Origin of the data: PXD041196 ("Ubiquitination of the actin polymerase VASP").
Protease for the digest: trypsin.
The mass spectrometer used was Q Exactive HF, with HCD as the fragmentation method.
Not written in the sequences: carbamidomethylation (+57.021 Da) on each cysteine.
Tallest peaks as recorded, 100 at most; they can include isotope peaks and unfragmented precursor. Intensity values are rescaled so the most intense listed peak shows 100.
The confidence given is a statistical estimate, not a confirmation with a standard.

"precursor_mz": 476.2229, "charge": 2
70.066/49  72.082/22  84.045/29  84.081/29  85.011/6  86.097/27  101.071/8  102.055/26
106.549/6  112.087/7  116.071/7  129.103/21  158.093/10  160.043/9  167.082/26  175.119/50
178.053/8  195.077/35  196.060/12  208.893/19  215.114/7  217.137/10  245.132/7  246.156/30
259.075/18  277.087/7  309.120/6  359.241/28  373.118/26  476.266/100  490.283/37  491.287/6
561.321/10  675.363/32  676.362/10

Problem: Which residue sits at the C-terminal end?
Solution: R, that is, arginine.

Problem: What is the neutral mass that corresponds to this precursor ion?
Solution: Neutral mass = 2 × (m/z − 1.00728) = 950.431 Da.

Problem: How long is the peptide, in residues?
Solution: 8 amino acid residues.

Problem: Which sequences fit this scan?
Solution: EM[+15.9949]NAMLAR
Posterior probability: 0.99
Competing matches: none close

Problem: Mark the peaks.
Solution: y_1 175.119 | y_2 246.156 | y_3 359.241 | y_4 490.283 | y_5 561.321 | y_6 675.363 | b_2 277.087 | y_1-NH3 158.093 | b_2-H2O 259.075 | b_3-H2O 373.118 | a_1 102.055 | internal ML-CO 217.137 | internal ML 245.132 | imm E-H2O 84.045 | imm L/I 86.097 | imm R-NH3 112.087 | y_4 iso1 491.287 | y_6 iso1 676.362